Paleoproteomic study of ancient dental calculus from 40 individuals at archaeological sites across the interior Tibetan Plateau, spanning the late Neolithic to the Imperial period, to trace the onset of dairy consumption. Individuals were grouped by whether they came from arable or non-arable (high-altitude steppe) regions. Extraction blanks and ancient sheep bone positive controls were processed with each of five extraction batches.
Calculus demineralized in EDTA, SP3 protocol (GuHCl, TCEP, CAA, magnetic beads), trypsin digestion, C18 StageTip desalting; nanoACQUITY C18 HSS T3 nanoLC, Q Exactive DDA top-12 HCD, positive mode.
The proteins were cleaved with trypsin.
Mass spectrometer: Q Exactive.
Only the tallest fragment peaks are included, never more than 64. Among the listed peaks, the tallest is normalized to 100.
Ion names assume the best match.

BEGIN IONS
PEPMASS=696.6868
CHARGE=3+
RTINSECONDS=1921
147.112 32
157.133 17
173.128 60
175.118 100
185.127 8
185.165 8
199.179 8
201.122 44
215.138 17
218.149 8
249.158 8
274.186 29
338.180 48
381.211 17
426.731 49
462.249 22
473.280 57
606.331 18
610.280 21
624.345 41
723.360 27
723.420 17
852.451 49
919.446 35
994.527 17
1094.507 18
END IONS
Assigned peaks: 147.112 -> y1 +K | 218.149 -> y2 +A | 381.211 -> y3 +Y | 610.280 -> y5 +DN | 723.360 -> y6 +L | 1094.507 -> y9 +NEQ | 624.345 -> b6 | 852.451 -> b8 +VE | 426.731 -> b8^2 | 462.249 -> b9^2 +A | 994.527 -> b10 +A | 201.122 -> y2-NH3 | 606.331 -> b6-H2O
Ranked matches:
1. PRPTATVEAANEQLDNYAK	99%
Molecular formula: C89H142N26O32; Theoretical neutral mass: 2087.0283 Da; Precursor mass error: +4.9 ppm; Share of listed intensity explained: 47%; Bond coverage: 9 of 18; Precursor neutral mass: 2087.039 Da; Peptide ends: one end was not made by the enzyme